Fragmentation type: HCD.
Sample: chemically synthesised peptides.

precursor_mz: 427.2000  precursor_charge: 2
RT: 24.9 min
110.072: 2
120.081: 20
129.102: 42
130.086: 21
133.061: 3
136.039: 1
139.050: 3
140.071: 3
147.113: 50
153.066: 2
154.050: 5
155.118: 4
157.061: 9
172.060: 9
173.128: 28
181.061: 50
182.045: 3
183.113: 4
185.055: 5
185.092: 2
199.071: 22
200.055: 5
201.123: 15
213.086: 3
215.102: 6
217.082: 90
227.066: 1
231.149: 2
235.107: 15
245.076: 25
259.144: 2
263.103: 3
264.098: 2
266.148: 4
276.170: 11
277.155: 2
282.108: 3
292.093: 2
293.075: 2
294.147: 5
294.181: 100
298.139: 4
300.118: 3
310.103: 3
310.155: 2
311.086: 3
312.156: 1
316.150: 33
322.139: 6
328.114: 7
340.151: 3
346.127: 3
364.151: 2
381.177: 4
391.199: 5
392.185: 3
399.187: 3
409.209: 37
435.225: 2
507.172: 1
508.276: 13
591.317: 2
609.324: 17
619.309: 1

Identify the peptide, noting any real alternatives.
DETVDFK (confident)

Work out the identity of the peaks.
147.113 → y1
294.181 → y2
409.209 → y3
508.276 → y4
609.324 → y5
245.076 → b2
346.127 → b3
129.102 → y1-H2O
130.086 → y1-NH3
276.170 → y2-H2O
277.155 → y2-NH3
391.199 → y3-H2O
392.185 → y3-NH3
591.317 → y5-H2O
227.066 → b2-H2O
328.114 → b3-H2O
217.082 → a2
173.128 → internal TV-CO
183.113 → internal TV-H2O
201.123 → internal TV
215.102 → internal VD
235.107 → internal DF-CO
263.103 → internal DF
298.139 → internal TVD-H2O
316.150 → internal TVD
120.081 → imm. F

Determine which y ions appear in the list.
y1, y2, y3, y4 and y5.

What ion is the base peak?
m/z 294.181 is due to y2, that is, the last 2 residues (FK), charge 1+.